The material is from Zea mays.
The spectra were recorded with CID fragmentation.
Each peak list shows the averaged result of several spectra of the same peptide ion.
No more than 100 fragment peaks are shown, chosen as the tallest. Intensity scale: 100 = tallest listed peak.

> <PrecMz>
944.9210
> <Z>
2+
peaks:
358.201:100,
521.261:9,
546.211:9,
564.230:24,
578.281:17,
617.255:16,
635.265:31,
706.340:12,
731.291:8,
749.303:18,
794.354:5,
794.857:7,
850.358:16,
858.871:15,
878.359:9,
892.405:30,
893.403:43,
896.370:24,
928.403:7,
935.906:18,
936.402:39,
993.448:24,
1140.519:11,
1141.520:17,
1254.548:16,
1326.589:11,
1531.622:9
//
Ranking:
1) TAEN(deam)FANFTGEQGYPGGK (high, 99%)
Modifications: deamidation on N4; Chemical formula: C83H117N21O30; Bond coverage: 11 of 17; Residues the ladder does not order: T1-A2, N4-F5, G10-E11, P15-K18
Peaks accounted for:
358.201 y4
521.261 y5
546.211 b5-H2O
564.230 b5
578.281 y6
617.255 b6-H2O
635.265 b6
706.340 y7
731.291 b7-H2O
749.303 b7
794.354 y15^2
794.857 y15^2 isotope
850.358 y16-NH3^2
858.871 y16^2
878.359 b8-H2O
892.405 y9
896.370 b8
935.906 parent-H2O^2
936.402 parent-NH3^2
993.448 y10
1140.519 y11
1254.548 y12
1531.622 b14